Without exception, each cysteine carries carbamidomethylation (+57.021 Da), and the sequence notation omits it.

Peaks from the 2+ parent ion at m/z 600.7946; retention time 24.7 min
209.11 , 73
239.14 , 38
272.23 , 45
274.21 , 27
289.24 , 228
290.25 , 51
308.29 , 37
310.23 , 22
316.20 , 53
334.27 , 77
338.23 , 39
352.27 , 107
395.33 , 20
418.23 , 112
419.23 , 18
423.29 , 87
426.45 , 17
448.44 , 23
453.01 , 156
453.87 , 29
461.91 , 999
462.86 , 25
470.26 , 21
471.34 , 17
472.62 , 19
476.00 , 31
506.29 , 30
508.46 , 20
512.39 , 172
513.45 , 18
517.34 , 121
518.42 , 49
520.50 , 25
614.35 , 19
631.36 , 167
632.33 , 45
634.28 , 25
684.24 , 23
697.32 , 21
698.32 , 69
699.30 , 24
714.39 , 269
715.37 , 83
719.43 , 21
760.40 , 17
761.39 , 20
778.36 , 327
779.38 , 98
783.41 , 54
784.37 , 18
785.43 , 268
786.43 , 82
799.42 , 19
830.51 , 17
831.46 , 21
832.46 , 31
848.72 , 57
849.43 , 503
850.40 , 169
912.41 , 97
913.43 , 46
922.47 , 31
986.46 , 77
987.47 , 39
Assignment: ITHAM[+15.9949]NVENR, probability 99%
PTMs: oxidation on M5 | Formula: C48H81N17O17S | Mass error: +2.4 ppm | Backbone bonds with an ion: 7 of 9 | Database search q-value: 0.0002 | Source protein: ABC transporter substrate-binding protein (B9G79_02405, A0A1Z3N540) | Position in protein: 163-172 | Species: Bdellovibrio bacteriovorus | Neutral mass: 1199.575 Da | Stretches of unproven order: I1-T2, N9-R10
Explained peaks: 849.43 is y7; 778.36 is y6; 289.24 is y2; 850.40 is y7 M+1; 631.36 is y5; 517.34 is y4; 418.23 is y3; 352.27 is b3; 779.38 is y6 M+1; 912.41 is b8; 423.29 is b4; 334.27 is b3-H2O; 986.46 is y8; 783.41 is b7; 316.20 is y5++; 518.42 is y4 M+1; 913.43 is b8 M+1; 272.23 is y2-NH3; 632.33 is y5 M+1; 987.47 is y8 M+1; 832.46 is y7-NH3; 684.24 is b6; 831.46 is y7-H2O; 395.33 is a4; 761.39 is y6-NH3; 614.35 is y5-NH3; 419.23 is y3 M+1; 784.37 is b7 M+1; 760.40 is y6-H2O

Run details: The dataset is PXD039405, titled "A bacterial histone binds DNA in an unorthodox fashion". Protease: trypsin. These are CID spectra. Low-resolution MS/MS; allow 0.5 m/z on fragment masses.